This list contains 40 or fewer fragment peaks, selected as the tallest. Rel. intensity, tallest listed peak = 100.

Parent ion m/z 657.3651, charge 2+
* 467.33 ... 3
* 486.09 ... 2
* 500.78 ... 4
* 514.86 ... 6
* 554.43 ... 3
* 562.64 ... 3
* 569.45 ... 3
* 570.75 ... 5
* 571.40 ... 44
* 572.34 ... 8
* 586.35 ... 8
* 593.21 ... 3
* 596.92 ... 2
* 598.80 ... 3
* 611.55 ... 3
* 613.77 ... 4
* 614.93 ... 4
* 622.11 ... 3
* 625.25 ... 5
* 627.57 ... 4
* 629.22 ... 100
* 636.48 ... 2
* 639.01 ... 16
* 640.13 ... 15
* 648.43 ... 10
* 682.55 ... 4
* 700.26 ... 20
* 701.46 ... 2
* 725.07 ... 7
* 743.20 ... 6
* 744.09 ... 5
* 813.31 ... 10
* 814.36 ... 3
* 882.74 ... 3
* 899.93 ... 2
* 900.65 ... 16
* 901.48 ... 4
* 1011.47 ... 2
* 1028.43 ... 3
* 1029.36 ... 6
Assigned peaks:
571.40,y5 or y10++
648.43,precursor-H2O++
700.26,y6
743.20,b7
813.31,y7
814.36,y7 iso1
900.65,y8
901.48,y8 iso1
1028.43,y9
Top hit: TAIQSLEPGNKR - almost certain
Modified residues: none
Calculated monoisotopic mass: 1312.7099 Da
Precursor mass error: +4.4 ppm
Cleavages seen: 5 of 11
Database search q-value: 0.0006
Protein: Galactose mutarotase-like enzyme (C8U37_10823, A0A2T5IKV4)
Location: 270-281
Protein's organism: Trichococcus patagoniensis
Measured neutral mass: 1312.716 Da

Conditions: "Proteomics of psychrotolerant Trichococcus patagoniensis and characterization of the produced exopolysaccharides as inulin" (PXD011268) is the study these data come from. Sample origin: Trichococcus patagoniensis. Recorded for this sample: strain: DSM 18806T; material: cells; treatment: growth at 30 °C; extract: French press lysate, in-gel tryptic digest; fraction: gel slice c. Digest: trypsin. Mass spectrometer LTQ Orbitrap, fragmentation CID. Fragment masses are of low resolution, good to about 0.5 m/z.